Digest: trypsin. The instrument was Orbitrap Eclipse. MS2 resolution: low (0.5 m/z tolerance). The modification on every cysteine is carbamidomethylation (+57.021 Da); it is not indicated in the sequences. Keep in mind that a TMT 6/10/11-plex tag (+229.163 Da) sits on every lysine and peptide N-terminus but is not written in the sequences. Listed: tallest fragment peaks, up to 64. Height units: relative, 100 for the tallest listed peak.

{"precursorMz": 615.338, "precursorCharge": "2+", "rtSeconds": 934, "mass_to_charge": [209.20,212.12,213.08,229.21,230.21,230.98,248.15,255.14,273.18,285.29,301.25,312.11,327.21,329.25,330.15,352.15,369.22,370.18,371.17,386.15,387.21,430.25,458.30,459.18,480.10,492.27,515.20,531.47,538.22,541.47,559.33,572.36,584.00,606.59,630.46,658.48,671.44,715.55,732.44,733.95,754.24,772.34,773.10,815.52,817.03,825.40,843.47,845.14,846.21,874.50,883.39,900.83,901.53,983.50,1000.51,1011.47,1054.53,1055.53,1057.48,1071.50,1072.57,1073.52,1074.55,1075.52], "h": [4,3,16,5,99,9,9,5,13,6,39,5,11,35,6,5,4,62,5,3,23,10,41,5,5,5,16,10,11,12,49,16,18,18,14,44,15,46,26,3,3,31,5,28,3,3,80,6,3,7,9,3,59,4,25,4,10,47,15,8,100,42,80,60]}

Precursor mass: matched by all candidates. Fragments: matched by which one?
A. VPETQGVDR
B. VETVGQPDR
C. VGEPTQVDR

Option B.

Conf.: 99%
Fragment matches:
273.18 → y2-NH3
301.25 → a1
327.21 → y6-H2O 2+
329.25 → b1
369.22 → y3-H2O
370.18 → y3-NH3
371.17 → y3-NH3 M+1
387.21 → y3
430.25 → a2
458.30 → b2
459.18 → b2 M+1
515.20 → y4
531.47 → a3
541.47 → b3-H2O
559.33 → b3
572.36 → y5
606.59 → precursor-H2O 2+
630.46 → a4
658.48 → b4
671.44 → y6
715.55 → b5
772.34 → y7
815.52 → a6
825.40 → b6-H2O
843.47 → b6
883.39 → y8-H2O
901.53 → y8
1055.53 → b8